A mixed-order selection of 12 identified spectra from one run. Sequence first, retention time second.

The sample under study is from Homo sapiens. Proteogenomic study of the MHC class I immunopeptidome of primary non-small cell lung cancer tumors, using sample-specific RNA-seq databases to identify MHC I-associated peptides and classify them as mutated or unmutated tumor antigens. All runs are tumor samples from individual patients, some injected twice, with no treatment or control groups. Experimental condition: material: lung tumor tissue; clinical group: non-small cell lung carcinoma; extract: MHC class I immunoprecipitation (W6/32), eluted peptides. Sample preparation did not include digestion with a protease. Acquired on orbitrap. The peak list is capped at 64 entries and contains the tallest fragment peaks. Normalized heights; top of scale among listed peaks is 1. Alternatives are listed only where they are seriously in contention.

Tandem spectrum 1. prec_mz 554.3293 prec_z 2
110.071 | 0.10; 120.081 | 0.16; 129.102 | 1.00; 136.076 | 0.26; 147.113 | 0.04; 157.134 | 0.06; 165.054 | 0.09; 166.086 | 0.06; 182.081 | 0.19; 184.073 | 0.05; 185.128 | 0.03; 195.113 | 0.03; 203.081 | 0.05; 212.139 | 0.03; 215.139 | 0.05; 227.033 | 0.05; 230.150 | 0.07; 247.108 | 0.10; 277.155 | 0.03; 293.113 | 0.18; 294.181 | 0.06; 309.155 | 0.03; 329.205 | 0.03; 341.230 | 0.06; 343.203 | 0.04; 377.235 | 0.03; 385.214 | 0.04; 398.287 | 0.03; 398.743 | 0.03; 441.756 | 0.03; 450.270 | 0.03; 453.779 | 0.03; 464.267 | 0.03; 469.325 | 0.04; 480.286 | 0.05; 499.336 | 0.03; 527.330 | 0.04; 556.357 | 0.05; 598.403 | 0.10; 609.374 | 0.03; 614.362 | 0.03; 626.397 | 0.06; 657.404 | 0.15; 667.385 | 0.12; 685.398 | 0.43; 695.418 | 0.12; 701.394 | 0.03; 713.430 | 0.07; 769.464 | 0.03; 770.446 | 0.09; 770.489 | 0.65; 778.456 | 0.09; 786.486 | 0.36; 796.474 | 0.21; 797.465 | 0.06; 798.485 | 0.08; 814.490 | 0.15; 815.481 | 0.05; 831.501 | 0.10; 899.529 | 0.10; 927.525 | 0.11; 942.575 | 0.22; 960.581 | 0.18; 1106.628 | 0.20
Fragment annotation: y1 +F = 166.086, y2 +K = 294.181, b3 +KLR = 398.287, b4 +E = 527.330, b5 +V = 626.397, b6 +S = 713.430, b8 +TK = 942.575, y2-NH3 = 277.155, b5-NH3 = 609.374, b6-H2O = 695.418, b7-H2O = 796.474, a4 = 499.336, a5 = 598.403, imm(F) = 120.081
Top hit: KLREVSTKF
Chance of being right: 99%
Recorded at 29.7 min

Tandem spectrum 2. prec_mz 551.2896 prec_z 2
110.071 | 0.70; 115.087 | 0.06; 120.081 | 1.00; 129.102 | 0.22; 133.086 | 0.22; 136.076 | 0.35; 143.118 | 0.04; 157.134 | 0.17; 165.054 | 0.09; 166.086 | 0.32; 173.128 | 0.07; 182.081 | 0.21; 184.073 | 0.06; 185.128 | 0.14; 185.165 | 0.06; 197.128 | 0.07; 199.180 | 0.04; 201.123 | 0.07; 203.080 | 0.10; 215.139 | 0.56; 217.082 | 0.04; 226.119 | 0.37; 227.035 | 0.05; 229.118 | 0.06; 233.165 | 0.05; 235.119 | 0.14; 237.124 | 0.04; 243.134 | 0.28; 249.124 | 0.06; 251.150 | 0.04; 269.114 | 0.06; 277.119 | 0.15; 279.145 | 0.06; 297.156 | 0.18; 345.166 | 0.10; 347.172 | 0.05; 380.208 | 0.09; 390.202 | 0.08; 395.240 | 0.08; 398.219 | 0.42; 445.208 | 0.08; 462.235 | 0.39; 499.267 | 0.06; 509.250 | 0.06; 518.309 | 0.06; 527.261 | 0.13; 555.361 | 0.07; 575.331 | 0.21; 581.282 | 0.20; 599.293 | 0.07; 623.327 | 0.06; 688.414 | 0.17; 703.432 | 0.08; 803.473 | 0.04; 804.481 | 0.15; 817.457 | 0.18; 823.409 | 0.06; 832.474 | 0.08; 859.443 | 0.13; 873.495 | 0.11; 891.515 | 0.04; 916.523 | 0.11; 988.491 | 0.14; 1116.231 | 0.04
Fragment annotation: y1 +F = 166.086, y2 +A = 237.124, y4 +PQ = 462.235, y5 +H = 599.293, y7 +FI = 859.443, y8 +E = 988.491, b2 +IE = 243.134, b3 +F = 390.202, y3-H2O = 347.172, y4-NH3 = 445.208, a2 = 215.139, internal PQA = 297.156, internal FIH = 398.219, internal EFIH = 527.261, imm(H) = 110.071, imm(F) = 120.081
Top hit: IEFIHPQAF
Chance of being right: 99%
Recorded at 63.5 min

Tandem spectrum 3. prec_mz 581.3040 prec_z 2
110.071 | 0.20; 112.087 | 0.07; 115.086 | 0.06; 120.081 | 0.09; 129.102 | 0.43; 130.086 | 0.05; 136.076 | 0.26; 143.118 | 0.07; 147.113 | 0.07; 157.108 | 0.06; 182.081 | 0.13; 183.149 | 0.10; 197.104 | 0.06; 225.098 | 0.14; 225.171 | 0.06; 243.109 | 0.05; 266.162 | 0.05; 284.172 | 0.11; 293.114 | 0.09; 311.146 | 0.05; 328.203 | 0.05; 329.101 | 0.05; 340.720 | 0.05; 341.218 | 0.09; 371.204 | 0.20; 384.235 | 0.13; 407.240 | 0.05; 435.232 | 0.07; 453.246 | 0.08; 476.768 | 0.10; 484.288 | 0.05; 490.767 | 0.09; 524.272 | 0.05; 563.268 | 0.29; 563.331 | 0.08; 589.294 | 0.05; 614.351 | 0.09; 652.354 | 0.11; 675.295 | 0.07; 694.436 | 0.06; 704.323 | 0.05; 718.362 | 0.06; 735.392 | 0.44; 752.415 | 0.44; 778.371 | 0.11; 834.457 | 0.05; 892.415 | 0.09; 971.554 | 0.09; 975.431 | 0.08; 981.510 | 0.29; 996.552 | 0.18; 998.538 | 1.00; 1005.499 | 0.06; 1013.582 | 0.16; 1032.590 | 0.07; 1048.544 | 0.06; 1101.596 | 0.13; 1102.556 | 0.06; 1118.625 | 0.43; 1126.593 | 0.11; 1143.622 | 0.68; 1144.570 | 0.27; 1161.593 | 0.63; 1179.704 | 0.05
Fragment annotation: y1 +Y = 182.081, y6 = 778.371, y7 +N = 892.415, y8 +L = 1005.499, b3 +RLN = 384.235, b6 +PRD = 752.415, b8++ +VE = 490.767, y2-H2O = 293.114, b6-NH3 = 735.392, b7-NH3 = 834.457, p = 1161.593, imm(R-NH3) = 112.087, imm(Y) = 136.076
Top hit: RLNPRDVEY
Chance of being right: 99%
Recorded at 32.2 min

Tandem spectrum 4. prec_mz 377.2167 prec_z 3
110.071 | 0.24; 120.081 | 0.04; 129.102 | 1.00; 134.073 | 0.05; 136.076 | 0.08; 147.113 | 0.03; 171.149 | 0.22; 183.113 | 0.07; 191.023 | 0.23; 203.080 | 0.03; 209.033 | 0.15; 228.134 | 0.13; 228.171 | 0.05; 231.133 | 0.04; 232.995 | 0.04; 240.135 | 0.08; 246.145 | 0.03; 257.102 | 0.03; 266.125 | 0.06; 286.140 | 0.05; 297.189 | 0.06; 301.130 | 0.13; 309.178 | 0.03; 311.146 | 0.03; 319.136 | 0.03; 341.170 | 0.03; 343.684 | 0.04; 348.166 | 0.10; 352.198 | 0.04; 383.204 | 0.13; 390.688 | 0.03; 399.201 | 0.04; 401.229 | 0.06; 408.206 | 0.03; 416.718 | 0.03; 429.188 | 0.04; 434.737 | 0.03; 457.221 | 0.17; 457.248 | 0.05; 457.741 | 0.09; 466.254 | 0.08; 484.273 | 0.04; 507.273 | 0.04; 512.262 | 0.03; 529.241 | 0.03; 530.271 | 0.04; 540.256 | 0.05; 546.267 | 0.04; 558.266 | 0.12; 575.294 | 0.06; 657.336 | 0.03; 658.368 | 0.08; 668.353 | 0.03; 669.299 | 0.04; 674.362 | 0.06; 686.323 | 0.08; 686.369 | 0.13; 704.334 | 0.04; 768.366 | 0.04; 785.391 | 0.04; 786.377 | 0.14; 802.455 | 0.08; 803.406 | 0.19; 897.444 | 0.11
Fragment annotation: y2 +QV = 246.145, y3 +H = 383.204, y4 +Y = 546.267, y5 +K = 674.362, y6 +E = 803.406, y7++ +K = 466.254, y2-H2O = 228.134, y4-NH3 = 529.241, y5-NH3 = 657.336, y6-H2O = 785.391, y6-NH3 = 786.377, y7-H2O++ = 457.248, y7-NH3++ = 457.741, y8-NH3++ = 507.273, a2 = 171.149, internal YHQ = 429.188, internal EKYH = 558.266, imm(H) = 110.071, imm(Y) = 136.076
Top hit: VVKEKYHQV
Chance of being right: 99%
Recorded at 15.1 min

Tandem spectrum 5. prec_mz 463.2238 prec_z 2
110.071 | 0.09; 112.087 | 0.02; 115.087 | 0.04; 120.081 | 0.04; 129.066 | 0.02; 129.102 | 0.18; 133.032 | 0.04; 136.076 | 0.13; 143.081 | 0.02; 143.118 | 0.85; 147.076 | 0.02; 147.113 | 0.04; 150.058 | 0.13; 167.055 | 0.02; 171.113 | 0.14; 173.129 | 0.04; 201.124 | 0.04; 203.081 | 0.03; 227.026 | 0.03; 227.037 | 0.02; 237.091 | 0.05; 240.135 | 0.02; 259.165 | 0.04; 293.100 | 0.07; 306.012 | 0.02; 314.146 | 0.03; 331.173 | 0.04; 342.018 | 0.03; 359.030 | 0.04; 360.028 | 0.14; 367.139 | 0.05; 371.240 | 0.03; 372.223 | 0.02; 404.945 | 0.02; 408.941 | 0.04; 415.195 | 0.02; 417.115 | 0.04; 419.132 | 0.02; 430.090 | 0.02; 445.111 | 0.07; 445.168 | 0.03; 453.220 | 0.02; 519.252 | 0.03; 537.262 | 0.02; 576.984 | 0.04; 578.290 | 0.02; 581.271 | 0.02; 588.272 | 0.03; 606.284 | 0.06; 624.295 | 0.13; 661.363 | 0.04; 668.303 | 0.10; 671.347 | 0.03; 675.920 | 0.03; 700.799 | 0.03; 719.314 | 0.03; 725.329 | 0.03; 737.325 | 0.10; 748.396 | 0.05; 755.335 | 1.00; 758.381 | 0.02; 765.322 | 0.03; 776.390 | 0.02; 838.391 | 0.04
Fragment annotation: y1 +M = 150.058, y2 +S = 237.091, y5 +RTS = 581.271, y6 +S = 668.303, y7 +S = 755.335, b2 +GL = 171.113, b8 = 776.390, y7-H2O = 737.325, b3-H2O = 240.135, b7-H2O = 671.347, b8-H2O = 758.381, a2 = 143.118, a8 = 748.396, internal LS-CO = 173.129, internal LS = 201.124, internal SSR = 331.173, imm(R-NH3) = 112.087
Top hit: GLSSRTSSM
Chance of being right: 99%
Recorded at 21.8 min

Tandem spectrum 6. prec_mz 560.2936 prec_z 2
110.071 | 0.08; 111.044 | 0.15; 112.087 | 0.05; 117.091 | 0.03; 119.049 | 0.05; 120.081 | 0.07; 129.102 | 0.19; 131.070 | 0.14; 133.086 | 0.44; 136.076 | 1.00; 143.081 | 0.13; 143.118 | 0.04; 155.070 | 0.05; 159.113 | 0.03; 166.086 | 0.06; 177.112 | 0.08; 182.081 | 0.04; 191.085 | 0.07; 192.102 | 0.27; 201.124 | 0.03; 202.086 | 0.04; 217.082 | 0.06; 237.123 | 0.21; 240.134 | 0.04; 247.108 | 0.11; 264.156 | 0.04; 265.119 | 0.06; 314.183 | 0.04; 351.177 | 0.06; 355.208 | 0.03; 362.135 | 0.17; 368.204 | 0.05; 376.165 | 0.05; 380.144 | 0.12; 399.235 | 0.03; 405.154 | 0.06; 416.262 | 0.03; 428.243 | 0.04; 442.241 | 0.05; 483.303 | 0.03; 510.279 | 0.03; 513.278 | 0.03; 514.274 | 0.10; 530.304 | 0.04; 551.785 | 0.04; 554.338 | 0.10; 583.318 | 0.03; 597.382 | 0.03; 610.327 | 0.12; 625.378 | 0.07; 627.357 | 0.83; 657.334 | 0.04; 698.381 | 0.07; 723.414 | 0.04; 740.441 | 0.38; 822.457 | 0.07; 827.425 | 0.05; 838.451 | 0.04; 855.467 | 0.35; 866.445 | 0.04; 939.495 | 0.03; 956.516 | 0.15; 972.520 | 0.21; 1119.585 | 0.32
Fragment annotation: y3 +RQL = 416.262, y4 +N = 530.304, y5 +P = 627.357, y5++ = 314.183, y6 +L = 740.441, y7 +D = 855.467, y8 +T = 956.516, b2 +YT = 265.119, b3 +D = 380.144, y3-NH3 = 399.235, y4-NH3 = 513.278, y5-NH3 = 610.327, y6-NH3 = 723.414, y8-NH3 = 939.495, b2-H2O = 247.108, b3-H2O = 362.135, a2 = 237.123, p-NH3++ = 551.785, p = 1119.585, internal TD = 217.082, internal PNR = 368.204, imm(R-NH3) = 112.087, imm(Y) = 136.076
Top hit: YTDLPNRQL
Chance of being right: 99%
Recorded at 36.9 min

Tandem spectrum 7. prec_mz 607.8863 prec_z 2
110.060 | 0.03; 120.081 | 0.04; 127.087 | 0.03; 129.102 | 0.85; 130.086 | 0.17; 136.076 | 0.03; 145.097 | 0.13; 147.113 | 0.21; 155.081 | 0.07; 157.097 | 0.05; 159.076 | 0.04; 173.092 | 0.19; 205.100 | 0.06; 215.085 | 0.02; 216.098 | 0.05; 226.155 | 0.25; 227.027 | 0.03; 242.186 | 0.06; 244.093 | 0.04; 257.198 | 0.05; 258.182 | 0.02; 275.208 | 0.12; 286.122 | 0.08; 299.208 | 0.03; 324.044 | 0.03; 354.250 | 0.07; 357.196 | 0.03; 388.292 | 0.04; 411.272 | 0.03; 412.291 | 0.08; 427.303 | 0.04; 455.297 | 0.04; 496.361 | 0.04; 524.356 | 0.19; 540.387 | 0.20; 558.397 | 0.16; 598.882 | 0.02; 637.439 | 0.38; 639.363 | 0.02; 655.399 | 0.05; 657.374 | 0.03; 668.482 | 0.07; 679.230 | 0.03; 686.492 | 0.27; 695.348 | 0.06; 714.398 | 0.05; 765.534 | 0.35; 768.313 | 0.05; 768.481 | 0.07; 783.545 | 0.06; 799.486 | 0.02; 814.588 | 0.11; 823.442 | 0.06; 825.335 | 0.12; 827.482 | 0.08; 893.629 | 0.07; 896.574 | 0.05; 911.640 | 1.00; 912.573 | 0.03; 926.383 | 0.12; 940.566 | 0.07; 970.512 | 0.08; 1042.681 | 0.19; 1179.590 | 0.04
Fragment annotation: y1 +K = 147.113, y2 +K = 275.208, y3 +L = 388.292, y5 +GI = 558.397, y6 +K = 686.492, y7 +K = 814.588, y8 +P = 911.640, y9 +M = 1042.681, b2 +AT = 173.092, b6 = 657.374, b7 +G = 714.398, b8 +I = 827.482, b9 +L = 940.566, y1-H2O = 129.102, y1-NH3 = 130.086, y2-H2O = 257.198, y2-NH3 = 258.182, b2-H2O = 155.081, b3-H2O = 286.122, b6-H2O = 639.363, a2 = 145.097, a8 = 799.486, a9 = 912.573, p-H2O++ = 598.882, internal PK = 226.155, internal LK = 242.186, internal KGI = 299.208, internal PKK = 354.250, internal MPK = 357.196, internal PKKG = 411.272, internal KGIL = 412.291, internal KKGI = 427.303, internal PKKGI = 524.356, internal PKKGIL = 637.439
Top hit: ATMPKKGILKK
Chance of being right: 99%
Recorded at 17.1 min

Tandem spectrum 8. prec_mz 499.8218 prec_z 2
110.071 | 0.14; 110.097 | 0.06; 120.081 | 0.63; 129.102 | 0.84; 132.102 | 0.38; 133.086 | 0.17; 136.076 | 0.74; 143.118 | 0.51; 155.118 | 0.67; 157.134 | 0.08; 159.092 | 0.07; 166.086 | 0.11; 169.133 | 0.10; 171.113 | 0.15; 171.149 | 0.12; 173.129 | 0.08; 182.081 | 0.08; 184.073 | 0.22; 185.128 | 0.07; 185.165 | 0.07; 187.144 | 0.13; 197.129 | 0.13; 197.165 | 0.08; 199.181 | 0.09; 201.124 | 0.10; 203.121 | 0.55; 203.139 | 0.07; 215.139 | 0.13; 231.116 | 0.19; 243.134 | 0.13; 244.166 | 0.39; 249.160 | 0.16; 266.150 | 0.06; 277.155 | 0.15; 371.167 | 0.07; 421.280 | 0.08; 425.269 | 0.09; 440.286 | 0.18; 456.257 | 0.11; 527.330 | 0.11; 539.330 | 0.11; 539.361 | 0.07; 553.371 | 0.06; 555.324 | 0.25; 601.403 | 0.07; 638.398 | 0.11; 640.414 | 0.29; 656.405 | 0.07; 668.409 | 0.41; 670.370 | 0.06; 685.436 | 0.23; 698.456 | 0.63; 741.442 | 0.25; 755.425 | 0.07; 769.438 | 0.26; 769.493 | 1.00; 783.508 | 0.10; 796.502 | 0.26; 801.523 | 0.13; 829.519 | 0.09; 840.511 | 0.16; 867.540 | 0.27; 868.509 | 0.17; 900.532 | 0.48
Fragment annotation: y1 +L = 132.102, y2 +A = 203.139, b2 +AL = 185.128, b4 +RD = 456.257, b5 +V = 555.324, b6 +I = 668.409, b7 +K = 796.502, b8 +A = 867.540, b8-H2O++ = 425.269, a2 = 157.134, a5 = 527.330, a6 = 640.414
Top hit: ALRDVIKAL
Chance of being right: 99%
Recorded at 59.3 min

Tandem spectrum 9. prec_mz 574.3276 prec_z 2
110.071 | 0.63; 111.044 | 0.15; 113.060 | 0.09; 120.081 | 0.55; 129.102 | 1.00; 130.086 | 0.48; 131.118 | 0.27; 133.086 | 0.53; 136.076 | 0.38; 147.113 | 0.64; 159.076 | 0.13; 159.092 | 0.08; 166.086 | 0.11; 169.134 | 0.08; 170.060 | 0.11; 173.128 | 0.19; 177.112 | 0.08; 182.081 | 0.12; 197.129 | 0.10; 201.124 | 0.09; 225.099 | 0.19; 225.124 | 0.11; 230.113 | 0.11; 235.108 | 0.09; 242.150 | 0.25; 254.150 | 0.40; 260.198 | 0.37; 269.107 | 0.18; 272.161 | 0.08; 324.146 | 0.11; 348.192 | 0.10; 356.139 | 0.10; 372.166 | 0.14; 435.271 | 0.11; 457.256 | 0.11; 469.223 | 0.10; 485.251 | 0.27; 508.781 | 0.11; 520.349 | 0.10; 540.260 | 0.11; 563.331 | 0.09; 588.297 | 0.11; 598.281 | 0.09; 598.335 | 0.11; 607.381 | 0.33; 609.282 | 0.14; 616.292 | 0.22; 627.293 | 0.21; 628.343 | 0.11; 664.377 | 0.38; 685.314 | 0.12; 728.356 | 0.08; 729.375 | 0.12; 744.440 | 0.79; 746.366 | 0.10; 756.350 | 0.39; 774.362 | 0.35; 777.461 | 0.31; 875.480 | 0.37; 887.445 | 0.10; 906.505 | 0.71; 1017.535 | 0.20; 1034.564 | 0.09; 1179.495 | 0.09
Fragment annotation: y1 +F = 166.086, y3 +RL = 435.271, y4 +Q = 563.331, y5 +T = 664.377, y6 +I = 777.461, y7 +E = 906.505, y8 +Q = 1034.564, b2 +IQ = 242.150, y8-NH3 = 1017.535, y8-H2O++ = 508.781, b2-NH3 = 225.124, imm(F) = 120.081
Top hit: IQEITQRLF
Chance of being right: 99%
Another precursor seems to contribute: ASLMHSFILK, 2+, precursor 573.82. Ions: y1 = 147.113, b2 = 159.076, y2 = 260.198, b3 = 272.161, y4 = 520.349, b5 = 540.260, y5 = 607.381, b6 = 627.293, y6 = 744.440, b7 = 774.362, y7 = 875.480, b8 = 887.445
Recorded at 58.3 min

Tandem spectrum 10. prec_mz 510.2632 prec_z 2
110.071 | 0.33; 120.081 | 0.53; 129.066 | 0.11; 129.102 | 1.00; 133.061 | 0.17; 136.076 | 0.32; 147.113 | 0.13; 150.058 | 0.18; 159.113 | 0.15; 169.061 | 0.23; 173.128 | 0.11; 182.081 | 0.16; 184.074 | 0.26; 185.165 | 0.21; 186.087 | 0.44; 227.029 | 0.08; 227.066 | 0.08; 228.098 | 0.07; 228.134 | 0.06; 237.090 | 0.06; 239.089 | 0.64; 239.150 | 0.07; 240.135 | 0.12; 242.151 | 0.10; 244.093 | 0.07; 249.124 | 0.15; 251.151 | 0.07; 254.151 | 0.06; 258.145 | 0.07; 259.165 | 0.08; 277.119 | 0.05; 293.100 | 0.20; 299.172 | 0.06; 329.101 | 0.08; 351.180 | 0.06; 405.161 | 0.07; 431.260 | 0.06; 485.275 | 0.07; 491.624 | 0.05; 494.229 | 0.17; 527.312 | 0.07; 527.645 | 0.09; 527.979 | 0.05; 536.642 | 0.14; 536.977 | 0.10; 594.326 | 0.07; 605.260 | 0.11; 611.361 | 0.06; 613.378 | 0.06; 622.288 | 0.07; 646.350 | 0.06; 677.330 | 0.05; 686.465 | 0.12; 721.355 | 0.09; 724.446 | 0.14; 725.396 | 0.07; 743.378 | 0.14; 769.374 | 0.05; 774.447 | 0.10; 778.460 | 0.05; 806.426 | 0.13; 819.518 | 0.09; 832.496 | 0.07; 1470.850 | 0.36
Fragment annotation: y1 +M = 150.058, y2 +S = 237.090, y4 +KE = 494.229, y5 +Q = 622.288, y6 +V = 721.355, b2 +GQ = 186.087, b3 +L = 299.172, y5-NH3 = 605.260, b2-NH3 = 169.061
Top hit: GQLVQKESM
Chance of being right: 99%
Recorded at 26.4 min

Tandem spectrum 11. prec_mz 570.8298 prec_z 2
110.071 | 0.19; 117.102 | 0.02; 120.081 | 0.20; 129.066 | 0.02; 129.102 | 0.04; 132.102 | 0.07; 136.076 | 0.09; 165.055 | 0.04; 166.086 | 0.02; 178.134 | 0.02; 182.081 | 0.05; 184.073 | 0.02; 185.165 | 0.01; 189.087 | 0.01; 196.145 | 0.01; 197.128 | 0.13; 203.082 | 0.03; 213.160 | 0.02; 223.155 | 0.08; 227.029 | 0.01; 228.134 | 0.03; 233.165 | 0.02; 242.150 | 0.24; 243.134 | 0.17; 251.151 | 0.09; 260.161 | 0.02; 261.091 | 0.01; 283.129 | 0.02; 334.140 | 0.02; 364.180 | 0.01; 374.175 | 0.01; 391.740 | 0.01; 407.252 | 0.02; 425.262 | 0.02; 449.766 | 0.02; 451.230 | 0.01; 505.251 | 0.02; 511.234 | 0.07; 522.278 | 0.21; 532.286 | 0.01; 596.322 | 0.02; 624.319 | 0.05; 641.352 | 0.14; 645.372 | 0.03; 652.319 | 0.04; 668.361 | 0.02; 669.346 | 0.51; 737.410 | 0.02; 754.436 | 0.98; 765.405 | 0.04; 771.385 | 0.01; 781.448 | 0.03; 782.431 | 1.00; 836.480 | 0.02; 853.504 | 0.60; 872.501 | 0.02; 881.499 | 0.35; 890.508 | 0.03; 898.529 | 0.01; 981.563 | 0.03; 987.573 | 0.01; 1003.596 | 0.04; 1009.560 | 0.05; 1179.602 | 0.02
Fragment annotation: y1 +I = 132.102, y2 +Q = 260.161, y7 = 890.508, y8 +L = 1003.596, b2 +HL = 251.151, b3 +R = 407.252, b4 +D = 522.278, b5 +F = 669.346, b6 +L = 782.431, b7 +V = 881.499, b8 +Q = 1009.560, y2-H2O = 242.150, y2-NH3 = 243.134, y7-H2O = 872.501, b4-NH3 = 505.251, b5-NH3 = 652.319, b6-NH3 = 765.405, a2 = 223.155, a5 = 641.352, a6 = 754.436, a7 = 853.504, a8 = 981.563, internal LV-CO = 185.165, internal LV = 213.160, internal VQ = 228.134, internal LRDF = 532.286, imm(H) = 110.071, imm(F) = 120.081
Top hit: HLRDFLVQI
Chance of being right: 99%
Recorded at 66.1 min

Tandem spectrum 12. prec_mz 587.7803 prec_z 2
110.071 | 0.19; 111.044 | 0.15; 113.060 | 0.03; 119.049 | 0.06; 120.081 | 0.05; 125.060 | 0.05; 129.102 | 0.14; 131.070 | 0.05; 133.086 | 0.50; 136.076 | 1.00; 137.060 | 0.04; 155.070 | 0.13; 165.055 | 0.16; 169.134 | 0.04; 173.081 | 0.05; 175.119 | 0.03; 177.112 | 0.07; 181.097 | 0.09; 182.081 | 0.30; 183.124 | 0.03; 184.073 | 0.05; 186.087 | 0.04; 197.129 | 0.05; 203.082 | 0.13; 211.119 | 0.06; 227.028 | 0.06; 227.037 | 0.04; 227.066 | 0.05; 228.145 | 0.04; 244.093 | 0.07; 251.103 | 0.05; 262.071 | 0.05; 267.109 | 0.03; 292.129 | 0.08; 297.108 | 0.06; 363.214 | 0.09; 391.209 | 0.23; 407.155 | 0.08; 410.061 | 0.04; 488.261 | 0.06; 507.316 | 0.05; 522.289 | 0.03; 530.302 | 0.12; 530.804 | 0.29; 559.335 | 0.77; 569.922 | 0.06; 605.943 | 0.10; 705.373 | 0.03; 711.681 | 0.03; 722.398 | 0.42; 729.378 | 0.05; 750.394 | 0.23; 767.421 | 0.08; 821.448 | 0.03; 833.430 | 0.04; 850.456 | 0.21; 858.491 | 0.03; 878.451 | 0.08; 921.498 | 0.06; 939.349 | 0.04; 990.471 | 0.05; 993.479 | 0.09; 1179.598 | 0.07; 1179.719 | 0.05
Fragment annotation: y1 +Y = 182.081, y2 +D = 297.108, b2 +RA = 228.145, b3 +Y = 391.209, b4 +P = 488.261, b6 +VY = 750.394, b7 +Q = 878.451, b8 +D = 993.479, y3-H2O = 407.155, b2-NH3 = 211.119, a3 = 363.214, a6 = 722.398, a7 = 850.456, imm(Y) = 136.076
Top hit: RAYPVYQDY
Chance of being right: 99%
Recorded at 38.3 min